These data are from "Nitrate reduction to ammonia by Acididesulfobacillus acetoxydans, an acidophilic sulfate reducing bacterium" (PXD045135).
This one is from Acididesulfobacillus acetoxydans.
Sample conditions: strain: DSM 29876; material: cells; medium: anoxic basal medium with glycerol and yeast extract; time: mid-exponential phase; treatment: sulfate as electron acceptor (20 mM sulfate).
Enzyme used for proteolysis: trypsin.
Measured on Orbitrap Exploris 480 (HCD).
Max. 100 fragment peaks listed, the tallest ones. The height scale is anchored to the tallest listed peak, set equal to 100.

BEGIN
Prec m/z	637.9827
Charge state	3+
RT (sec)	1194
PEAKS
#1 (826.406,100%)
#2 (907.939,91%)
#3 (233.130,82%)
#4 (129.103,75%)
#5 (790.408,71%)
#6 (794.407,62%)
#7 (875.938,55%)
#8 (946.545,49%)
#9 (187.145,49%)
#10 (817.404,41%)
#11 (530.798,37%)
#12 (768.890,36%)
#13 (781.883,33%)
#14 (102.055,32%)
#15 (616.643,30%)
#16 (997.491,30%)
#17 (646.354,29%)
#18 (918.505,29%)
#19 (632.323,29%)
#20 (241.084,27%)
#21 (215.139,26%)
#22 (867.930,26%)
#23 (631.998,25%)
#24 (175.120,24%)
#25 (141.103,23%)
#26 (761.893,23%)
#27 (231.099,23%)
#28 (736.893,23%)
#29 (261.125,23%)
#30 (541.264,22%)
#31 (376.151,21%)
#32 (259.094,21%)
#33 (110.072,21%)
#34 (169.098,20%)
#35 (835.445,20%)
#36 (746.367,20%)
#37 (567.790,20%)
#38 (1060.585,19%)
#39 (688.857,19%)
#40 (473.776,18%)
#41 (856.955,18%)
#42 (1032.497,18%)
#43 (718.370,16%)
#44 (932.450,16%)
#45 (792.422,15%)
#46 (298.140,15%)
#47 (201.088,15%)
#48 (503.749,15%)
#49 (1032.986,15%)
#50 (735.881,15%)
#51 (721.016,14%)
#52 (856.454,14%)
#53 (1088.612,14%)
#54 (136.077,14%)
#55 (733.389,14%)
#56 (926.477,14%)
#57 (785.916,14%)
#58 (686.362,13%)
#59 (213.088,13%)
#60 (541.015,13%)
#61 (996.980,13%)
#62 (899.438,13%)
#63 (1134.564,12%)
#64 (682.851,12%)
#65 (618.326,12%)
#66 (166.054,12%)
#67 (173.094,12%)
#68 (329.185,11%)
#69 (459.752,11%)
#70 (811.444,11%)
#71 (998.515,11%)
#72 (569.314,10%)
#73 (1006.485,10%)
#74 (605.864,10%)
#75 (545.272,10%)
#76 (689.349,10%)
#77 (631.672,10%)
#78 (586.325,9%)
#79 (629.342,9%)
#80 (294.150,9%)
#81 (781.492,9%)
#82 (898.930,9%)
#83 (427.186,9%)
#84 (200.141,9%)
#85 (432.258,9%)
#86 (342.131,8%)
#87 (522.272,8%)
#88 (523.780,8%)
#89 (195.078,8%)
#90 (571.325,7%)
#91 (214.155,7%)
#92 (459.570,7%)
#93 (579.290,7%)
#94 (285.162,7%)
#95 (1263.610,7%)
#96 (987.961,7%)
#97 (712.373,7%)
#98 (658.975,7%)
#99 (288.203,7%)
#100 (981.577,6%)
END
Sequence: PYDTAEM(ox)GLKGSPTSVSR
Estimated probability: 99%
Lower-ranked matches: none in contention
Molecular formula: C80H130N22O30S
Calculated mass: 1910.9044 Da
Error: +11.4 ppm
Cleavages seen: 12 of 17
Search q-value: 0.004
From protein: Electron transfer flavoprotein small subunit (DEACI_2541, A0A8S0WZA0)
Taxon: Acididesulfobacillus acetoxydans
Measured neutral mass: 1910.926 Da
Termini: one end was not made by the enzyme
Annotated peaks:
102.055  imm. E
136.077  imm. Y
175.120  y1
233.130  a2
261.125  b2
376.151  b3
459.752  y9++
586.325  y12-CH4SO++
616.643  precursor-CH4SO+++
618.326  y12++
646.354  y6
682.851  y13++
718.370  y14++
733.389  y7
736.893  y15-CH4SO++
768.890  y15++
790.408  y8
794.407  y16-CH4SO++
817.404  y16-H2O++
826.406  y16++
875.938  y17-CH4SO++
898.930  y17-H2O++
899.438  y17-H2O++ M+1
907.939  y17++
918.505  y9
1088.612  y11